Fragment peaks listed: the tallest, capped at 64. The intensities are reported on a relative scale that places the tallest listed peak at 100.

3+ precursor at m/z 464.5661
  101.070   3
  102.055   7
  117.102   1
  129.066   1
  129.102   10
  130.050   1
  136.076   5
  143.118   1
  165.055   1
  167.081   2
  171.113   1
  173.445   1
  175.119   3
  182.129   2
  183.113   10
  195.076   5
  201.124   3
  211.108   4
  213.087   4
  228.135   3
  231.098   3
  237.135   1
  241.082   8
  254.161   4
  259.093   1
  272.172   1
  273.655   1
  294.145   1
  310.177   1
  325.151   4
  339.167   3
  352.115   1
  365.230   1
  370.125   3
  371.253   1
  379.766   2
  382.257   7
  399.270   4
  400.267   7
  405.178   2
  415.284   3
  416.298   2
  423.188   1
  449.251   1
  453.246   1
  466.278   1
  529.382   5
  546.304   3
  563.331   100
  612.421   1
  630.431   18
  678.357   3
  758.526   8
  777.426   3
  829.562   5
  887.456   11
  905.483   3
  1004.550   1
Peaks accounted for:
563.33,y4
241.08,b2-H2O
382.26,PRK internal
102.06,a1
136.08,imm. Y
213.09,DP internal
254.16,PR internal
228.14,VQ internal
777.43,y6
905.48,y7
231.10,a2
101.07,imm. Q
678.36,y5
546.30,y4-NH3
370.13,b3-H2O
466.28,y3
259.09,b2
449.25,y3-NH3
273.66,y4-NH3²⁺
1004.55,y8
453.25,y7²⁺
310.18,y2
Putative IDs: {"EEEVQVDPRKY": "99%"}
Molecular formula: C60H94N16O22
Monoisotopic mass: 1390.6729 Da
Mass error: +2.6 ppm
Cleavages seen: 8 of 10
Order not fixed by the main ion series: K10-Y11

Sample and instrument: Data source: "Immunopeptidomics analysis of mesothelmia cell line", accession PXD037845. The sample originates from Homo sapiens. No protease digestion was performed before the peptides were measured. Spectra from Orbitrap Fusion.